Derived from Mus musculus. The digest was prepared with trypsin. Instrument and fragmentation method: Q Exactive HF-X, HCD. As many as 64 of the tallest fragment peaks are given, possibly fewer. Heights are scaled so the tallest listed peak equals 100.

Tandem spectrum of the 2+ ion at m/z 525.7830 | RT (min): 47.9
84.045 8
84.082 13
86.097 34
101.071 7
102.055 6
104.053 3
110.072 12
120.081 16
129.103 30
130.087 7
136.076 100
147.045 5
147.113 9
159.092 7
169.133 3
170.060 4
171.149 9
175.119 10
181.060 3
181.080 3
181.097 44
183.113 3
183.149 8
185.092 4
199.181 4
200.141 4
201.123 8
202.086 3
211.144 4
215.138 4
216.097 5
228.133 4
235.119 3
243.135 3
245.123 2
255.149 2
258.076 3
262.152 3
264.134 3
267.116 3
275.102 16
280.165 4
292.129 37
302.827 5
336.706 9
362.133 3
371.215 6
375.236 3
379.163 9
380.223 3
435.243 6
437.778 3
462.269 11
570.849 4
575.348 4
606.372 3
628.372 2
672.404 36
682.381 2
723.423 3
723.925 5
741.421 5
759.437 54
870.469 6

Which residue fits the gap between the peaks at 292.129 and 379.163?
A difference of 87.034 is observed; it matches serine (S), residue mass 87.032.

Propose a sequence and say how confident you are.
YQSPLSLSR
Assignment confidence: high

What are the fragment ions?
84.045	imm Q-NH3
86.097	imm L/I
101.071	imm Q
136.076	imm Y
175.119	y1
183.113	int(LS-H2O)
183.149	int(PL-CO)
185.092	int(SP)
201.123	int(LS)
211.144	int(PL)
216.097	int(QS)
245.123	y2-NH3
262.152	y2
264.134	a2
275.102	b2-NH3
292.129	b2
336.706	y6++
362.133	b3-NH3
371.215	y7-H2O++
375.236	y3
379.163	b3
380.223	y7++
435.243	y8-H2O++
462.269	y4
575.348	y5
672.404	y6
741.421	y7-H2O
759.437	y7
870.469	y8-NH3